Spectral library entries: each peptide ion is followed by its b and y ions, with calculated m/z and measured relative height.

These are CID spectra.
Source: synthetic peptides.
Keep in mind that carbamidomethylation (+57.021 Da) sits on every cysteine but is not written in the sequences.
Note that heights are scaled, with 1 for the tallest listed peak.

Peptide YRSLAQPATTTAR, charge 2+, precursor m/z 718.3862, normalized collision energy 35
• 246.156 — 0.027 "y2"
• 320.172 — 0.187 "b2"
• 347.204 — 0.027 "y3"
• 359.198 — 0.007 "y7++"
• 360.195 — 0.017 "b6++"
• 407.204 — 0.085 "b3"
• 408.722 — 0.023 "b7++"
• 423.227 — 0.018 "y8++"
• 444.240 — 0.083 "b8++"
• 448.251 — 0.064 "y4"
• 494.764 — 0.034 "b9++"
• 515.288 — 0.025 "y10++"
• 520.288 — 0.120 "b4"
• 549.299 — 0.065 "y5"
• 591.325 — 0.188 "b5"
• 595.812 — 0.025 "b11++"
• 620.336 — 0.053 "y6"
• 631.330 — 0.035 "b12++"
• 636.855 — 0.105 "y12++"
• 719.383 — 0.015 "b6"
• 845.448 — 0.344 "y8"
• 887.473 — 0.181 "b8"
• 916.485 — 0.449 "y9"
• 988.521 — 0.131 "b9"
• 1029.569 — 0.272 "y10"
• 1089.569 — 0.061 "b10"
• 1116.601 — 1.000 "y11"
• 1190.616 — 0.042 "b11"
• 1261.654 — 0.314 "b12"

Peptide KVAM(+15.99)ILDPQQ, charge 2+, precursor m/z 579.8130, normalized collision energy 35
• 228.171 — 0.024 "b2"
• 275.135 — 0.035 "y2"
• 280.167 — 0.018 "b5++"
• 299.208 — 0.032 "b3"
• 372.188 — 0.293 "y3"
• 394.223 — 0.030 "b7++"
• 446.243 — 0.192 "b4"
• 487.215 — 0.254 "y4"
• 506.778 — 0.559 "b9++"
• 559.327 — 0.289 "b5"
• 600.299 — 0.087 "y5"
• 672.411 — 0.263 "b6"
• 713.383 — 0.498 "y6"
• 787.438 — 0.565 "b7"
• 860.418 — 0.039 "y7"
• 884.491 — 0.088 "b8"
• 931.455 — 0.043 "y8"
• 1012.550 — 1.000 "b9"
• 1030.524 — 0.093 "y9"

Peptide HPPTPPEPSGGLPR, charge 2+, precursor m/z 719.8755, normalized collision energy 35
• 235.119 — 0.023 "b2"
• 272.172 — 0.005 "y2"
• 332.172 — 0.001 "b3"
• 342.195 — 0.005 "y7++"
• 385.256 — 0.002 "y3"
• 427.214 — 0.004 "b8++"
• 433.219 — 0.010 "b4"
• 442.277 — 0.002 "y4"
• 455.243 — 0.004 "y9++"
• 470.730 — 0.003 "b9++"
• 499.241 — 0.007 "b10++"
• 499.299 — 0.007 "y5"
• 503.769 — 0.043 "y10++"
• 527.751 — 0.003 "b11++"
• 530.272 — 0.003 "b5"
• 554.293 — 0.007 "y11++"
• 584.293 — 0.003 "b12++"
• 586.331 — 0.020 "y6"
• 602.820 — 0.012 "y12++"
• 651.346 — 1.000 "y13++"
• 683.383 — 0.040 "y7"
• 756.367 — 0.012 "b7"
• 812.426 — 0.004 "y8"
• 853.420 — 0.001 "b8"
• 909.479 — 0.011 "y9"
• 940.452 — 0.005 "b9"
• 1006.532 — 0.053 "y10"
• 1107.579 — 0.048 "y11"
• 1167.579 — 0.003 "b12"
• 1204.632 — 0.105 "y12"
• 1264.632 — 0.002 "b13"
• 1301.685 — 0.019 "y13"

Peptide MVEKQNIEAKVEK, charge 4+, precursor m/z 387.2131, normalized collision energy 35
• 147.113 — 0.011 "y1"
• 188.116 — 0.003 "y3++"
• 192.123 — 0.001 "y5+++"
• 231.116 — 0.055 "b2"
• 235.138 — 0.002 "y6+++"
• 276.155 — 0.003 "y2"
• 287.682 — 0.132 "y5++"
• 352.203 — 0.015 "y6++"
• 353.533 — 0.010 "y9+++"
• 360.159 — 0.040 "b3"
• 375.224 — 0.381 "y3"
• 391.210 — 0.001 "b10+++"
• 396.231 — 0.015 "y10+++"
• 408.745 — 0.022 "y7++"
• 422.223 — 0.011 "b7++"
• 424.232 — 0.001 "b11+++"
• 439.245 — 0.465 "y11+++"
• 467.247 — 0.023 "b12+++"
• 472.268 — 1.000 "y12+++"
• 486.745 — 0.027 "b8++"
• 488.254 — 0.012 "b4"
• 503.319 — 0.005 "y4"
• 529.796 — 0.017 "y9++"
• 574.356 — 0.014 "y5"
• 586.311 — 0.004 "b10++"
• 593.843 — 0.029 "y10++"
• 616.312 — 0.003 "b5"
• 635.845 — 0.003 "b11++"
• 658.364 — 0.008 "y11++"
• 703.398 — 0.013 "y6"
• 730.355 — 0.004 "b6"
• 816.483 — 0.001 "y7"
• 843.439 — 0.004 "b7"
• 972.482 — 0.001 "b8"
• 1043.519 — 0.001 "b9"
• 1171.614 — 0.001 "b10"

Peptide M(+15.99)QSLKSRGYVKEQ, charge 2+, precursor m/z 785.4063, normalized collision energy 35
• 276.101 — 0.076 "b2"
• 276.119 — 0.076 "y2"
• 346.176 — 0.028 "b6++"
• 362.187 — 0.007 "y6++"
• 363.133 — 0.065 "b3"
• 404.214 — 0.136 "y3"
• 476.217 — 0.024 "b4"
• 503.282 — 0.088 "y4"
• 534.269 — 0.017 "b9++"
• 547.801 — 0.022 "y9++"
• 583.803 — 0.116 "b10++"
• 604.343 — 0.058 "y10++"
• 647.850 — 0.723 "b11++"
• 647.859 — 0.723 "y11++"
• 666.346 — 0.059 "y5"
• 691.344 — 0.070 "b6"
• 712.372 — 1.000 "b12++"
• 723.367 — 0.050 "y6"
• 847.445 — 0.068 "b7"
• 879.468 — 0.039 "y7"
• 904.467 — 0.008 "b8"
• 966.500 — 0.254 "y8"
• 1067.530 — 0.194 "b9"
• 1094.595 — 0.088 "y9"
• 1166.599 — 0.352 "b10"
• 1207.679 — 0.219 "y10"
• 1294.694 — 0.121 "b11"
• 1294.711 — 0.121 "y11"
• 1422.770 — 0.009 "y12"
• 1423.736 — 0.100 "b12"

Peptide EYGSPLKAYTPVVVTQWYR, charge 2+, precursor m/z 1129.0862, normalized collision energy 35
• 338.182 — 0.004 "y2"
• 437.167 — 0.010 "b4"
• 505.253 — 0.008 "b9++"
• 524.262 — 0.025 "y3"
• 534.219 — 0.002 "b5"
• 574.317 — 0.013 "y9++"
• 604.303 — 0.009 "b11++"
• 647.304 — 0.039 "b6"
• 652.320 — 0.032 "y4"
• 703.372 — 0.015 "b13++"
• 706.372 — 0.007 "y11++"
• 752.906 — 0.026 "b14++"
• 753.368 — 0.673 "y5"
• 775.398 — 0.052 "b7"
• 803.430 — 0.014 "b15++"
• 805.938 — 0.082 "y13++"
• 846.436 — 0.093 "b8"
• 852.436 — 0.147 "y6"
• 862.480 — 0.010 "y14++"
• 867.459 — 0.014 "b16++"
• 911.007 — 0.122 "y15++"
• 951.505 — 0.131 "y7"
• 954.523 — 0.048 "y16++"
• 960.499 — 0.044 "b17++"
• 983.033 — 0.153 "y17++"
• 1009.499 — 0.104 "b9"
• 1042.030 — 0.037 "b18++"
• 1050.573 — 0.035 "y8"
• 1064.565 — 0.289 "y18++"
• 1110.547 — 0.274 "b10"
• 1147.626 — 0.676 "y9"
• 1207.599 — 0.003 "b11"
• 1248.674 — 0.379 "y10"
• 1306.668 — 0.014 "b12"
• 1405.736 — 0.035 "b13"
• 1411.737 — 0.496 "y11"
• 1482.774 — 0.577 "y12"
• 1504.805 — 1.000 "b14"
• 1605.852 — 0.009 "b15"
• 1610.869 — 0.115 "y13"
• 1723.953 — 0.015 "y14"
• 1733.911 — 0.003 "b16"
• 1821.006 — 0.031 "y15"
• 1908.038 — 0.003 "y16"

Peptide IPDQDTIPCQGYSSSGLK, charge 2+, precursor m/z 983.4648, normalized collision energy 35
• 317.218 — 0.004 "y3"
• 326.171 — 0.007 "b3"
• 404.250 — 0.002 "y4"
• 454.230 — 0.010 "b4"
• 491.282 — 0.010 "y5"
• 569.257 — 0.051 "b5"
• 578.314 — 0.035 "y6"
• 592.274 — 0.004 "y11++"
• 648.816 — 0.002 "y12++"
• 670.304 — 0.094 "b6"
• 699.340 — 0.004 "y13++"
• 741.378 — 0.010 "y7"
• 783.388 — 0.173 "b7"
• 798.399 — 0.050 "y8"
• 820.883 — 0.011 "y15++"
• 878.396 — 0.007 "y16++"
• 880.441 — 0.003 "b8"
• 926.923 — 0.046 "y17++"
• 1040.472 — 0.005 "b9"
• 1086.488 — 0.013 "y10"
• 1168.530 — 0.012 "b10"
• 1183.541 — 1.000 "y11"
• 1225.552 — 0.002 "b11"
• 1296.625 — 0.044 "y12"
• 1388.615 — 0.009 "b12"
• 1397.673 — 0.050 "y13"
• 1512.700 — 0.018 "y14"
• 1562.679 — 0.003 "b14"
• 1640.758 — 0.003 "y15"
• 1649.711 — 0.002 "b15"
• 1755.785 — 0.009 "y16"
• 1819.817 — 0.006 "b17"
• 1852.838 — 0.001 "y17"

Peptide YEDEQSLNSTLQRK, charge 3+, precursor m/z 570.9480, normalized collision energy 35
• 216.140 — 0.001 "y3++"
• 272.682 — 0.002 "y4++"
• 293.113 — 0.096 "b2"
• 303.214 — 0.004 "y2"
• 323.206 — 0.002 "y5++"
• 366.722 — 0.006 "y6++"
• 408.140 — 0.016 "b3"
• 423.743 — 0.024 "y7++"
• 431.272 — 0.008 "y3"
• 480.285 — 0.016 "y8++"
• 523.801 — 0.058 "y9++"
• 537.183 — 0.015 "b4"
• 544.357 — 0.018 "y4"
• 587.831 — 0.052 "y10++"
• 645.404 — 0.004 "y5"
• 652.352 — 0.071 "y11++"
• 665.241 — 0.010 "b5"
• 709.865 — 1.000 "y12++"
• 732.436 — 0.008 "y6"
• 752.273 — 0.004 "b6"
• 774.387 — 0.136 "y13++"
• 782.866 — 0.012 "b13++"
• 846.479 — 0.005 "y7"
• 865.357 — 0.003 "b7"
• 959.563 — 0.001 "y8"
• 1046.595 — 0.001 "y9"
• 1167.480 — 0.001 "b10"

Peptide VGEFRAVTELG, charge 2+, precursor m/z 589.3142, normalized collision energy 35
• 189.123 — 0.062 "y2"
• 286.140 — 0.011 "b3"
• 295.158 — 0.001 "b5++"
• 318.166 — 0.020 "y3"
• 373.214 — 0.001 "y7++"
• 380.211 — 0.003 "b7++"
• 419.214 — 0.112 "y4"
• 430.735 — 0.019 "b8++"
• 433.208 — 0.012 "b4"
• 495.256 — 0.537 "b9++"
• 511.269 — 0.012 "y9++"
• 518.282 — 0.011 "y5"
• 539.780 — 0.008 "y10++"
• 551.798 — 1.000 "b10++"
• 589.309 — 0.001 "b5"
• 589.319 — 0.001 "y6"
• 660.346 — 0.037 "b6"
• 745.420 — 0.020 "y7"
• 759.415 — 0.405 "b7"
• 860.462 — 0.120 "b8"
• 892.489 — 0.031 "y8"
• 989.505 — 0.422 "b9"
• 1021.531 — 0.007 "y9"
• 1078.553 — 0.009 "y10"
• 1102.589 — 0.001 "b10"

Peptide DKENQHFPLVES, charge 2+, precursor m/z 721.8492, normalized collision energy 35
• 235.092 — 0.018 "y2"
• 244.129 — 0.028 "b2"
• 334.161 — 0.044 "y3"
• 373.172 — 0.034 "b3"
• 447.245 — 0.025 "y4"
• 450.204 — 0.018 "b7++"
• 487.215 — 0.042 "b4"
• 544.298 — 0.314 "y5"
• 555.272 — 0.211 "b9++"
• 600.288 — 0.034 "y10++"
• 604.807 — 0.871 "b10++"
• 615.273 — 0.146 "b5"
• 664.336 — 0.295 "y11++"
• 669.328 — 1.000 "b11++"
• 691.366 — 0.357 "y6"
• 752.332 — 0.141 "b6"
• 828.425 — 0.089 "y7"
• 899.401 — 0.465 "b7"
• 956.484 — 0.041 "y8"
• 996.453 — 0.036 "b8"
• 1070.526 — 0.042 "y9"
• 1109.537 — 0.125 "b9"
• 1199.569 — 0.055 "y10"
• 1208.606 — 0.139 "b10"
• 1327.664 — 0.004 "y11"

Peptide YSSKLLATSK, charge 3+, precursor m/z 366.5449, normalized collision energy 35
• 117.576 — 0.001 "y2++"
• 233.618 — 0.010 "b4++"
• 234.145 — 0.126 "y2"
• 316.703 — 0.037 "y6++"
• 335.193 — 0.411 "y3"
• 338.135 — 0.053 "b3"
• 346.703 — 0.187 "b6++"
• 382.221 — 0.083 "b7++"
• 406.230 — 1.000 "y4"
• 432.745 — 0.037 "b8++"
• 466.230 — 0.079 "b4"
• 476.261 — 0.029 "b9++"
• 519.314 — 0.212 "y5"
• 579.314 — 0.143 "b5"
• 632.398 — 0.183 "y6"
• 692.398 — 0.064 "b6"
• 760.493 — 0.008 "y7"
• 763.435 — 0.015 "b7"
• 847.525 — 0.001 "y8"
• 864.483 — 0.002 "b8"
• 934.557 — 0.001 "y9"
• 951.515 — 0.001 "b9"